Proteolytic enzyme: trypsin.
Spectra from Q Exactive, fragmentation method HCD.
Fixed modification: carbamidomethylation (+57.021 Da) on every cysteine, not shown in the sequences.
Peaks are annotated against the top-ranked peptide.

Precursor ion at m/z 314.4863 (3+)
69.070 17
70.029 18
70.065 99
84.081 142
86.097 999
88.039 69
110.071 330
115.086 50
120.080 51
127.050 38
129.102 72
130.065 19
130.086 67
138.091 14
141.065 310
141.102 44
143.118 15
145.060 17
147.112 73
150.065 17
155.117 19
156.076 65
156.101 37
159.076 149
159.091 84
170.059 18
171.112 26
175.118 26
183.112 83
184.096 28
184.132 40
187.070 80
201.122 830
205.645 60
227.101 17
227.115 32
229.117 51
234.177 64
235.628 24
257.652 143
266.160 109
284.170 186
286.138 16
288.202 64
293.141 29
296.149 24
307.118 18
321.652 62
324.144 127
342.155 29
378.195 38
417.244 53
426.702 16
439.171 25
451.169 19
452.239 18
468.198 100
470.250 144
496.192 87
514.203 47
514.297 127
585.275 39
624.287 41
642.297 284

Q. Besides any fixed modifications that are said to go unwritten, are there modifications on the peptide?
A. No reportable modification.

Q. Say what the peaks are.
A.
* 84.081 = Imm-K-NH3
* 86.097 = Imm-L/I
* 88.039 = Imm-D
* 110.071 = Imm-H
* 129.102 = y1-H2O
* 130.086 = y1-NH3
* 143.118 = internal LG-CO
* 147.112 = y1
* 159.076 = a2
* 159.091 = Imm-W
* 171.112 = internal LG
* 187.070 = b2
* 201.122 = internal DL-CO
* 227.115 = y3-NH3++
* 229.117 = internal DL
* 235.628 = y3++
* 266.160 = y2-H2O
* 284.170 = y2
* 286.138 = internal DLG
* 293.141 = y4++
* 296.149 = internal WH-CO
* 321.652 = y5++
* 324.144 = internal WH
* 378.195 = y6++
* 426.702 = y7-H2O++
* 439.171 = internal DWH
* 452.239 = y3-H2O
* 470.250 = y3
* 496.192 = internal GDWH
* 585.275 = y4
* 624.287 = y5-H2O
* 642.297 = y5

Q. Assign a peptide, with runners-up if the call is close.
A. ADLGDWHK
Chance of being right: 0.99

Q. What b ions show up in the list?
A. b2.

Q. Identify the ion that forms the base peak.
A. The ion Imm-L/I accounts for m/z 86.097: the immonium ion of leucine or isoleucine.